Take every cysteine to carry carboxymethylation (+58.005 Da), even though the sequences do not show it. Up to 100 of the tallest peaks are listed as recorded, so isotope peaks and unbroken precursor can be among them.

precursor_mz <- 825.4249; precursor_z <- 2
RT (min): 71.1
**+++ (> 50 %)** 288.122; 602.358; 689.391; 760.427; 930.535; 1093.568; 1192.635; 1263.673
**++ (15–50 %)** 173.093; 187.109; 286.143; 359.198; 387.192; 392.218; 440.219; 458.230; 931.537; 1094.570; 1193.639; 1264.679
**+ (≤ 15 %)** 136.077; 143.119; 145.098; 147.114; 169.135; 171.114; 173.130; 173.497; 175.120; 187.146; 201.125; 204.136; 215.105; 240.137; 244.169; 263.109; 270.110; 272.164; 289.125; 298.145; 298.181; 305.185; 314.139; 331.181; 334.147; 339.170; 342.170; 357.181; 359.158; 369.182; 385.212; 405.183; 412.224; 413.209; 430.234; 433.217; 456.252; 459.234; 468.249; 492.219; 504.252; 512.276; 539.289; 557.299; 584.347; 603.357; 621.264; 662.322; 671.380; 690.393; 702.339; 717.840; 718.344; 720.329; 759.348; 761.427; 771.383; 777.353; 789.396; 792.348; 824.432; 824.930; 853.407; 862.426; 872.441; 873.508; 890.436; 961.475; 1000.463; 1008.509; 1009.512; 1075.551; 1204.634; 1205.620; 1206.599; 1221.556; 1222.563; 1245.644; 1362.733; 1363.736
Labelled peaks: 147.114 [y1 +K]; 204.136 [y2 +G]; 305.185 [y3 +T]; 392.218 [y4 +S]; 602.358 [y6 +PL]; 689.391 [y7 +S]; 760.427 [y8 +A]; 873.508 [y9 +L]; 930.535 [y10 +G]; 1093.568 [y11 +M[Dioxidation]]; 1192.635 [y12 +V]; 1263.673 [y13 +A]; 1362.733 [y14 +V]; 173.093 [b2 +TA]; 288.122 [b3 +D]; 387.192 [b4 +V]; 458.230 [b5 +A]; 557.299 [b6 +V]; 720.329 [b7 +M[Dioxidation]]; 777.353 [b8 +G]; 890.436 [b9 +L]; 961.475 [b10 +A]; 187.109 [y2-NH3]; 584.347 [y6-H2O]; 671.380 [y7-H2O]; 1075.551 [y11-H2O]; 270.110 [b3-H2O]; 369.182 [b4-H2O]; 440.219 [b5-H2O]; 539.289 [b6-H2O]; 759.348 [b8-H2O]; 145.098 [a2]; 359.198 [a4]; 430.234 [a5]; 143.119 [VA-CO internal]; 171.114 [VA internal]; 173.130 [LS-CO internal]; 201.125 [LS internal]; 215.105 [DV internal]; 263.109 [VM[Dioxidation] internal]; 272.164 [LAS internal]; 286.143 [ADV internal]; 298.181 [SPL internal]; 334.147 [AVM[Dioxidation] internal]; 357.181 [ADVA internal]; 385.212 [DVAV internal]; 405.183 [M[Dioxidation]GLA internal]; 433.217 [VAVM[Dioxidation] internal]; 456.252 [PLSTG internal]; 289.125 [b3 isotope]; 459.234 [b5 isotope]; 603.357 [y6 isotope]; 690.393 [y7 isotope]; 761.427 [y8 isotope]; 931.537 [y10 isotope]; 1094.570 [y11 isotope]; 1193.639 [y12 isotope]; 1264.679 [y13 isotope]; 1363.736 [y14 isotope]
Best match: TADVAVM[Dioxidation]GLASPLSTGK
Probability correct: 90%
Also possible: -
Modifications: dioxidation on M7 | Molecular formula: C69H120N18O26S | Share of listed intensity explained: 83% | Bond coverage: 14 of 16 | Observed mass: 1648.835 Da | Residues whose order the peaks leave open: T1-A2, P12-L13

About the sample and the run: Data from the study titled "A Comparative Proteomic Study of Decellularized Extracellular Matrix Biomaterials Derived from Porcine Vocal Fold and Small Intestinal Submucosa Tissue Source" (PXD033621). Source organism: Sus scrofa. Conditions of this sample: material: small intestinal submucosa; treatment: decellularized (commercial). Proteins were proteolysed with trypsin. Acquisition was done on Orbitrap Fusion.